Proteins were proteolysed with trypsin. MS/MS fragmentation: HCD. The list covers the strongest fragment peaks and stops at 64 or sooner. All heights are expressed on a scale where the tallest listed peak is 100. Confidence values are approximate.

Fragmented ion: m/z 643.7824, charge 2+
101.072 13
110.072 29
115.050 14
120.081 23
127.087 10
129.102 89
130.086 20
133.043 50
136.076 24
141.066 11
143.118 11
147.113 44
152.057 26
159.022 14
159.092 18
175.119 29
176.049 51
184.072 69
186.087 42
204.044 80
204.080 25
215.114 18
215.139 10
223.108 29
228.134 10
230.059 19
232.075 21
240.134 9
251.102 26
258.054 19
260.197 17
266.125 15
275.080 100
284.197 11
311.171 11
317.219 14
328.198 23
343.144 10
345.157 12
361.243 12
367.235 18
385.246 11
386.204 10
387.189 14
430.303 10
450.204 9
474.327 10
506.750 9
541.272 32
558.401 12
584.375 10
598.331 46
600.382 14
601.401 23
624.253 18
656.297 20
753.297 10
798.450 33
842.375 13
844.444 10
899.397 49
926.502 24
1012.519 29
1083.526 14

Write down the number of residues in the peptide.
10 residues in total.

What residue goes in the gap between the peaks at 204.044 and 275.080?
A residue mass of 71.037, that of alanine (A), matches the observed gap of 71.036.

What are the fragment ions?
  101.072 imm. Q
  110.072 imm. H
  129.102 y1-H2O
  130.086 y1-NH3
  133.043 imm. C(cam)
  147.113 y1
  159.092 imm. W
  176.049 a1
  204.044 b1
  275.080 b2
  386.204 y3-H2O
  387.189 y3-NH3
  450.204 y7^2+
  506.750 y8^2+
  541.272 y4
  656.297 y5
  842.375 y6
  899.397 y7
  1083.526 y9

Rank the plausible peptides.
(+43.01)-C(+57.02)ALGWDHQEK
Conf.: secure, 99%

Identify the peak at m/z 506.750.
The identity of the m/z 506.750 peak is y8^2+: the last 8 residues (LGWDHQEK), charge 2+.

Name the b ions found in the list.
b1 and b2.

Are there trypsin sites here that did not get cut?
Missed cleavages: none.

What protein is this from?
Src substrate cortactin (CTTN, Q14247), residues 246 to 255.